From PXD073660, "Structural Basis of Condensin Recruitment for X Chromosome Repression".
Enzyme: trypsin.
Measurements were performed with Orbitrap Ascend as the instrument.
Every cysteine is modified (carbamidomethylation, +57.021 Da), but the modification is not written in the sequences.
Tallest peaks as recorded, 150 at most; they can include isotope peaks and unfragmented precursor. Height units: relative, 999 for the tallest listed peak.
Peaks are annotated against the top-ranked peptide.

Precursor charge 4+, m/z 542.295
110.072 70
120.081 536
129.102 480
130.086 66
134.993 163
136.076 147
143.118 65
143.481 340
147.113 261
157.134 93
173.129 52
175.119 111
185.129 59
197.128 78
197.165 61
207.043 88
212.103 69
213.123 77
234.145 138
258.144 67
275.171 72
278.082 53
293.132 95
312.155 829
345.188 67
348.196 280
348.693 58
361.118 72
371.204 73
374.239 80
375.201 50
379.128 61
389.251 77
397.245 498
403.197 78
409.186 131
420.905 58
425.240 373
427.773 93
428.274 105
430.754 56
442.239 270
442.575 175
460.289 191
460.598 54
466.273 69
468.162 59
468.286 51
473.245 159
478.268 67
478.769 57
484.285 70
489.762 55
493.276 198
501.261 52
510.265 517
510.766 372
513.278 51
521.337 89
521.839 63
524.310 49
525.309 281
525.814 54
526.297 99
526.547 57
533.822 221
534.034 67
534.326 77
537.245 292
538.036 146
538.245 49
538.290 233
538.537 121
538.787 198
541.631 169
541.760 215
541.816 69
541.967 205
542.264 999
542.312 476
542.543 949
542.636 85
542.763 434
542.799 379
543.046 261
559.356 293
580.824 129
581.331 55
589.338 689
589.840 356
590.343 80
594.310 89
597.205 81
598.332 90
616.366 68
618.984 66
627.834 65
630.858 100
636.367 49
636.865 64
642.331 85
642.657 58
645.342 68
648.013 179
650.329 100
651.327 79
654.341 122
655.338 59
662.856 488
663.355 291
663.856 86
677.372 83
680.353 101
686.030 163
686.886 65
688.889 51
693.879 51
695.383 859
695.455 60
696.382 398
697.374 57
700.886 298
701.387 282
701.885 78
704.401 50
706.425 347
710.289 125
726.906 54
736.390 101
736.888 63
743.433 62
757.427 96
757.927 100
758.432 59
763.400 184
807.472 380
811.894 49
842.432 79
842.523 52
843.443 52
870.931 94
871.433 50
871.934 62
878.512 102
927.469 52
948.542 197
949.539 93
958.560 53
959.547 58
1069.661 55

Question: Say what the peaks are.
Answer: y1 (147.113) | y2 (234.145) | y3 (371.204) | y4 (484.285) | y5 (598.332) | y6 (695.383) | y6++ (348.196) | y15++ (870.931) | y16++ (927.469) | y17+++ (642.331) | y18++++ (510.265) | b9++ (468.286) | b10++ (525.309) | b11++ (589.338) | b12++ (662.856) | b12+++ (442.239) | b13++ (736.390) | y1-H2O (129.102) | y1-NH3 (130.086) | y4-H2O (466.273) | y6-H2O (677.372) | y14-NH3++ (811.894) | b11-NH3++ (580.824) | b12-NH3++ (654.341) | p-CH4SO++++ (526.297) | p-NH3++++ (538.036) | H immonium (110.072) | F immonium (120.081) | b12+++ isotope (442.575) | b10++ isotope (525.814) | p-CH4SO++++ isotope (526.547) | p-NH3++++ isotope (538.290) | p-NH3++++ 2nd isotope (538.537) | p-NH3++++ 3rd isotope (538.787) | b11-NH3++ isotope (581.331) | b11++ isotope (589.840) | b11++ 2nd isotope (590.343) | b12++ isotope (663.355) | b12++ 2nd isotope (663.856) | y6 isotope (696.382) | b13++ isotope (736.888) | y15++ isotope (871.433) | y15++ 2nd isotope (871.934)

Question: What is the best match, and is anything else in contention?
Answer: KLALTASHINQM(+15.99)FPNIHSK, probability 99%